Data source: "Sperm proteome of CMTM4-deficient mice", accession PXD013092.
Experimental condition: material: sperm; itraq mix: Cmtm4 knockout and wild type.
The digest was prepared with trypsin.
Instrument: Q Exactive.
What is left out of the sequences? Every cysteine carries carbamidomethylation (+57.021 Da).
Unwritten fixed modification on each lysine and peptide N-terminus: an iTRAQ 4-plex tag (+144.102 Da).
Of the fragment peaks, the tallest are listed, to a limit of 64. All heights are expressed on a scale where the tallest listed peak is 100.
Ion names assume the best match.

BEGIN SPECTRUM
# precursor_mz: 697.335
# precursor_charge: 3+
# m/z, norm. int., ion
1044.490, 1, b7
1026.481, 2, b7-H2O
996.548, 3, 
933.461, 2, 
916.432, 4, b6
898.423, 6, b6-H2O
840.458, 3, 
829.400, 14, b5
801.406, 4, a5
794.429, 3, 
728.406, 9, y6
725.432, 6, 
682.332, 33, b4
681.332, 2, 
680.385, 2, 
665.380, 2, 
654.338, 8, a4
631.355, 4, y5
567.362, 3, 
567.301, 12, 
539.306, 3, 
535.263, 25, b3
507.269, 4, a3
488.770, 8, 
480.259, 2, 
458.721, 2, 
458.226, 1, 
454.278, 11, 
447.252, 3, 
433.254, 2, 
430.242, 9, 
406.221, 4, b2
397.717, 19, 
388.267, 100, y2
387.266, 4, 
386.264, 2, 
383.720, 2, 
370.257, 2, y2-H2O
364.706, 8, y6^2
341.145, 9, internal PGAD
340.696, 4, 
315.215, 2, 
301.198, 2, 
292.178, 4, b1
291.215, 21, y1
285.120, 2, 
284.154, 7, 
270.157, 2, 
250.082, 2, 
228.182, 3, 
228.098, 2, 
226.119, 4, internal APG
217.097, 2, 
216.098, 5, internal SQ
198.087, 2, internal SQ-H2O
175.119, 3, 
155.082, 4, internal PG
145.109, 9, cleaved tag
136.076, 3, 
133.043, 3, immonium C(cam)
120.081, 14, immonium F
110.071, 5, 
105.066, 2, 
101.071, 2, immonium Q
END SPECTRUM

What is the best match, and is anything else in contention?
#1 FNEFFSQSCAPGADPK (confidence 99%)

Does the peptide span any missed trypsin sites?
There are none.

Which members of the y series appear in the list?
y1, y2, y5 and y6.

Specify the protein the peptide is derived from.
Lactotransferrin (Ltf, P08071), residues 501 to 516.